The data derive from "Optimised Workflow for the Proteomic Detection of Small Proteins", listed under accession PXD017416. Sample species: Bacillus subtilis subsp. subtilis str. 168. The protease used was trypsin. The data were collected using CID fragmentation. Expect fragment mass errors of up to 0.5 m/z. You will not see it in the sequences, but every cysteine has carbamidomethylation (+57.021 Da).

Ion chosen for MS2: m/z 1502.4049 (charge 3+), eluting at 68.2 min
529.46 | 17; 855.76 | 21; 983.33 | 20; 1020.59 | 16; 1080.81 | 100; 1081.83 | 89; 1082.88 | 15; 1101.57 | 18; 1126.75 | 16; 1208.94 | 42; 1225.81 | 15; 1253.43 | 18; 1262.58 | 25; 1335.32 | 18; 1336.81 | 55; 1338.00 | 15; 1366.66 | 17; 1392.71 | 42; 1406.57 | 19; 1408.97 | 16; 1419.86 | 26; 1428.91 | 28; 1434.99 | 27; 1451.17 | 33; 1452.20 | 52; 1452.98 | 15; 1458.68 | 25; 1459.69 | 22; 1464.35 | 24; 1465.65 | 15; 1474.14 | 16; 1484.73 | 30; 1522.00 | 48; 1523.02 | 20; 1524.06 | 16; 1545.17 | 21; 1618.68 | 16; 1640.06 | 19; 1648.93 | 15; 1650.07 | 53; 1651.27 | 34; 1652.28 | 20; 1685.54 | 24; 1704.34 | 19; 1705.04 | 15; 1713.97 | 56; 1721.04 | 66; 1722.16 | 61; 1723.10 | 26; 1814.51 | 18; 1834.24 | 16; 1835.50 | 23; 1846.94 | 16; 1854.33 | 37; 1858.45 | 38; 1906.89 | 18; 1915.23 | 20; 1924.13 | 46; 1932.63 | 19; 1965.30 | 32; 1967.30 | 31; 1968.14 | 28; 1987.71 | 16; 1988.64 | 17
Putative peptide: DVDMAKEMSDFTKNNILSQASQAM(+15.99)LAQANQQPQNVLQLLR, 40%; or DVDMAKEM(+15.99)SDFTKNNILSQASQAMLAQANQQPQNVLQLLR, 35%; or DVDM(+15.99)AKEMSDFTKNNILSQASQAMLAQANQQPQNVLQLLR, 15%
The doubt is over which residue is modified.
Taxon: Bacillus subtilis
Precursor neutral mass: 4504.193 Da
Peak annotations, assuming the first:
529.46 | 17 y4; 855.76 | 21 y7; 983.33 | 20 unassigned; 1020.59 | 16 b18^2+; 1080.81 | 100 y9; 1081.83 | 89 unassigned; 1082.88 | 15 unassigned; 1101.57 | 18 unassigned; 1126.75 | 16 unassigned; 1208.94 | 42 y10; 1225.81 | 15 unassigned; 1253.43 | 18 unassigned; 1262.58 | 25 unassigned; 1335.32 | 18 unassigned; 1336.81 | 55 y11 or b24^2+; 1338.00 | 15 unassigned; 1366.66 | 17 unassigned; 1392.71 | 42 unassigned; 1406.57 | 19 unassigned; 1408.97 | 16 unassigned; 1419.86 | 26 b26-18^2+; 1428.91 | 28 b26^2+; 1434.99 | 27 unassigned; 1451.17 | 33 unassigned; 1452.20 | 52 unassigned; 1452.98 | 15 unassigned; 1458.68 | 25 unassigned; 1459.69 | 22 unassigned; 1464.35 | 24 y39^3+; 1465.65 | 15 unassigned; 1474.14 | 16 unassigned; 1484.73 | 30 unassigned; 1522.00 | 48 y13; 1523.02 | 20 y13 13C; 1524.06 | 16 unassigned; 1545.17 | 21 unassigned; 1618.68 | 16 unassigned; 1640.06 | 19 unassigned; 1648.93 | 15 unassigned; 1650.07 | 53 y14; 1651.27 | 34 y14 13C; 1652.28 | 20 unassigned; 1685.54 | 24 unassigned; 1704.34 | 19 unassigned; 1705.04 | 15 unassigned; 1713.97 | 56 unassigned; 1721.04 | 66 y15; 1722.16 | 61 y15 13C; 1723.10 | 26 unassigned; 1814.51 | 18 unassigned; 1834.24 | 16 y16; 1835.50 | 23 unassigned; 1846.94 | 16 unassigned; 1854.33 | 37 unassigned; 1858.45 | 38 unassigned; 1906.89 | 18 unassigned; 1915.23 | 20 unassigned; 1924.13 | 46 unassigned; 1932.63 | 19 b35^2+; 1965.30 | 32 unassigned; 1967.30 | 31 unassigned; 1968.14 | 28 unassigned; 1987.71 | 16 y35^2+; 1988.64 | 17 unassigned